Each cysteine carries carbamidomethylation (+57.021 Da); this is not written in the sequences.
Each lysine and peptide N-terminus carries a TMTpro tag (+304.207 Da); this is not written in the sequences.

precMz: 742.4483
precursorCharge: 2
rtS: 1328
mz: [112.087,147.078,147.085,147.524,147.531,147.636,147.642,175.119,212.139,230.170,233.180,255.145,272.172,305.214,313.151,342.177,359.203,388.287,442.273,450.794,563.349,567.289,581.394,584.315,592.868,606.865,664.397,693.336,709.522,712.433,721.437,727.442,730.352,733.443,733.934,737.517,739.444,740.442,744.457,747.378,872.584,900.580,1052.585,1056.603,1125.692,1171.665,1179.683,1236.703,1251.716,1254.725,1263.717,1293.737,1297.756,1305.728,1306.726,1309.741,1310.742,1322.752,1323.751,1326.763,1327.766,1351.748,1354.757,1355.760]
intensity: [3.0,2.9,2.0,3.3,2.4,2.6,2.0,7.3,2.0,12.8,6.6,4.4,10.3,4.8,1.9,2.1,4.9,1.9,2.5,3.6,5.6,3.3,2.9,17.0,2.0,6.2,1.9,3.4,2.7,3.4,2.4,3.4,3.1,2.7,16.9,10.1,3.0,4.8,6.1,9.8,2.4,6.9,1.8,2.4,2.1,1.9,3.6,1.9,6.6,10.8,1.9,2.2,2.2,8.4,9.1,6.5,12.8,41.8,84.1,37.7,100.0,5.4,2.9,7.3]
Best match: KYPQSPR
Probability: 0.98
Could also be: n/a
Mods: only the fixed ones | Molecular formula: C55[13C]14H112N14[15N]4O17 | Error: +1.1 ppm | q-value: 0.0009 | Protein's organism: Homo sapiens
Assignments:
* 175.119 = y1
* 272.172 = y2
* 359.203 = y3
* 584.315 = y5
* 747.378 = y6
* 737.517 = b1
* 900.580 = b2
* 1125.692 = b4
* 563.349 = b4(2+)
* 606.865 = b5(2+)
* 255.145 = y2-NH3
* 342.177 = y3-NH3
* 567.289 = y5-NH3
* 730.352 = y6-NH3
* 709.522 = a1
* 872.584 = a2
* 733.443 = p-H2O(2+)
* 733.934 = p-NH3(2+)
* 313.151 = internal-PQS
* 112.087 = Imm-R-NH3
* 305.214 = whole tag

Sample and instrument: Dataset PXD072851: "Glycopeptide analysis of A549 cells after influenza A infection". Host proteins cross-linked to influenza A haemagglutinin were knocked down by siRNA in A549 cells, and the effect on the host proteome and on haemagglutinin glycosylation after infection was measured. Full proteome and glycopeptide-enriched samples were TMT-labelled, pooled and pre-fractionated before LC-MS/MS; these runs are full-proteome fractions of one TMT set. Digested with trypsin. The spectra were recorded with HCD fragmentation.